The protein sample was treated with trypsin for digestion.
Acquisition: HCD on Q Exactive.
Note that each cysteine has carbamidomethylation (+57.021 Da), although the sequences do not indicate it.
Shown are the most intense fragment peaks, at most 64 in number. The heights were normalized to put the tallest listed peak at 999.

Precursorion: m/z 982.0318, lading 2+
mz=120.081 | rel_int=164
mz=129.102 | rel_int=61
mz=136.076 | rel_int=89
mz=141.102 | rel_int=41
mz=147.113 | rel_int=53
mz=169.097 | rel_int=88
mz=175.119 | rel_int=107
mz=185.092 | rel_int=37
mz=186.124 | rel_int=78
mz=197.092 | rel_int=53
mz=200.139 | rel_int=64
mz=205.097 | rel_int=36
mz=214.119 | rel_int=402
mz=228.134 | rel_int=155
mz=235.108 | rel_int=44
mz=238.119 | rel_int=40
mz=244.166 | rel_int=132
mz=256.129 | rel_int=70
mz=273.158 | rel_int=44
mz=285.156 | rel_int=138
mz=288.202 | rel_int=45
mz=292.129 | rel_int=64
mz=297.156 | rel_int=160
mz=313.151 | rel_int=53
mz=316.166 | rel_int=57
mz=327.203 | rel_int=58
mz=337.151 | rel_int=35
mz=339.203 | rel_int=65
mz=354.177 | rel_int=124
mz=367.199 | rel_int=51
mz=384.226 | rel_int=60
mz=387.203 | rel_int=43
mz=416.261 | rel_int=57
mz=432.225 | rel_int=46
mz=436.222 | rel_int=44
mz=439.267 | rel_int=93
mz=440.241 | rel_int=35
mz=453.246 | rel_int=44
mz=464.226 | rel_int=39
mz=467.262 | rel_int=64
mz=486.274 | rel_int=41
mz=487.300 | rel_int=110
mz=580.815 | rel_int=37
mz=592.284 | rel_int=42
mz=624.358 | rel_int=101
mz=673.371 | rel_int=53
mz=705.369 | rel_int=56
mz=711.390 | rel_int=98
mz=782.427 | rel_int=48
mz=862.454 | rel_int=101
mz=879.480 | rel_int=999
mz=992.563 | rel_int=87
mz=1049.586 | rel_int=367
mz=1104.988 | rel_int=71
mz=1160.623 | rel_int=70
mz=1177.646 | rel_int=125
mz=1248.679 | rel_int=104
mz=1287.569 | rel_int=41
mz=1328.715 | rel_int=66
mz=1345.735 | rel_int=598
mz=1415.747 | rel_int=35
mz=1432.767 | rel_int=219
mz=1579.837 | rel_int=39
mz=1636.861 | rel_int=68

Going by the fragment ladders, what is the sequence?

The precursor sits at m/z 982.0318 with charge 2+, so the neutral mass is 1962.049 Da.

y series from the C-terminal end, starting value H2O + H+ (19.018):
y1 175.119: +156.101 = R
y2 288.202: +113.083 = L/I
y3 416.261: +128.059 = Q
y4 487.300: +71.039 = A
y5 624.358: +137.058 = H
y6 711.390: +87.032 = S
y7 782.427: +71.037 = A
y8 879.480: +97.053 = P
y9 992.563: +113.083 = L/I
y10 1049.586: +57.023 = G
y11 1177.646: +128.060 = Q
y12 1248.679: +71.033 = A
y13 1345.735: +97.056 = P
y14 1432.767: +87.032 = S
y15 1579.837: +147.070 = F
y16 1636.861: +57.024 = G
Mass difference, last y ion to MH+: 326.20 = unidentified residues

The b ladder begins at 1.007 (a proton) and is read from the N-terminus:
b2 214.119: +213.112 = a gap (could be G + R, or N + V, in either order)
b3 327.203: +113.084 = L/I
b4 384.226: +57.023 = G

Combined: {213.112}LGFSPAQGLPASHAQLR. These steps give only the mass of each gap. Any L could be I.

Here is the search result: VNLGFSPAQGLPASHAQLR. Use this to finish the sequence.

VN accounts for the 213.112 gap (calc. 213.111).
Peptide mass: 1962.044 Da (calculated).

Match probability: 0.99
Fragment annotation:
175.119 → y1
288.202 → y2
416.261 → y3
487.300 → y4
624.358 → y5
711.390 → y6
782.427 → y7
879.480 → y8
992.563 → y9
1049.586 → y10
1177.646 → y11
1248.679 → y12
1345.735 → y13
673.371 → y13++
1432.767 → y14
1579.837 → y15
1636.861 → y16
214.119 → b2
327.203 → b3
384.226 → b4
862.454 → y8-NH3
1160.623 → y11-NH3
580.815 → y11-NH3++
1328.715 → y13-NH3
1415.747 → y14-NH3
197.092 → b2-NH3
367.199 → b4-NH3
186.124 → a2
141.102 → int(PA-CO)
169.097 → int(PA)
185.092 → int(SP)
200.139 → int(NL-CO)
205.097 → int(GF)
228.134 → int(NL)
235.108 → int(FS)
238.119 → int(SPA-H2O)
256.129 → int(SPA)
285.156 → int(NLG)
292.129 → int(GFS)
297.156 → int(PAQ)
339.203 → int(GLPA)
354.177 → int(PAQG)
432.225 → int(NLGF)
464.226 → int(PASHA)
467.262 → int(PAQGL)
592.284 → int(PASHAQ)
120.081 → imm F